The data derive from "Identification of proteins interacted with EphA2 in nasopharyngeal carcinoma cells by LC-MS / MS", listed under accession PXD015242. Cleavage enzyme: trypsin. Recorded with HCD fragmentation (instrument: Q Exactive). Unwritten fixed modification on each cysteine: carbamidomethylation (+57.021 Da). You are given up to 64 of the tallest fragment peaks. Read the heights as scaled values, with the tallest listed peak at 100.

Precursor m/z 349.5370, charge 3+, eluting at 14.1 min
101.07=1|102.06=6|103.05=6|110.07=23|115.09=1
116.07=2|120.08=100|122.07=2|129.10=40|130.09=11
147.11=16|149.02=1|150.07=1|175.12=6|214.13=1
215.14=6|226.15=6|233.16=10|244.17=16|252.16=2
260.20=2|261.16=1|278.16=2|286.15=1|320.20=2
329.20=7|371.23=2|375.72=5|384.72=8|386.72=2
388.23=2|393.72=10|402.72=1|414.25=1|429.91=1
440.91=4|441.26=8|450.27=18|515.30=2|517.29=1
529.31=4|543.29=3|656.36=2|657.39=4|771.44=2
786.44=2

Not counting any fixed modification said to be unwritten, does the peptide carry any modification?
No, there is none to report.

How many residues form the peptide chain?
Residue count: 8.

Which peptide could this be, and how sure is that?
FLEKREPK, 99%

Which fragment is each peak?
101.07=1 n/a|102.06=6 imm E|103.05=6 n/a|110.07=23 n/a|115.09=1 n/a
116.07=2 n/a|120.08=100 imm F|122.07=2 n/a|129.10=40 y1-H2O+|130.09=11 y1-NH3+
147.11=16 y1+|149.02=1 n/a|150.07=1 n/a|175.12=6 n/a|214.13=1 n/a
215.14=6 n/a|226.15=6 y2-H2O+|233.16=10 a2+|244.17=16 y2+|252.16=2 n/a
260.20=2 n/a|261.16=1 b2+|278.16=2 n/a|286.15=1 internal-RE|320.20=2 y5-H2O++
329.20=7 y5++|371.23=2 internal-LEK|375.72=5 n/a|384.72=8 y6-H2O++|386.72=2 n/a
388.23=2 n/a|393.72=10 y6++|402.72=1 n/a|414.25=1 internal-EKR|429.91=1 n/a
440.91=4 n/a|441.26=8 y7-H2O++|450.27=18 y7++|515.30=2 n/a|517.29=1 n/a
529.31=4 y4+|543.29=3 n/a|656.36=2 n/a|657.39=4 y5+|771.44=2 n/a
786.44=2 y6+

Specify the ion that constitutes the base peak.
The signal at m/z 120.08 is annotated imm F: the immonium ion of phenylalanine.

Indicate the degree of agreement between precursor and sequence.
Calculated m/z: 349.5380; error: -2.7 ppm.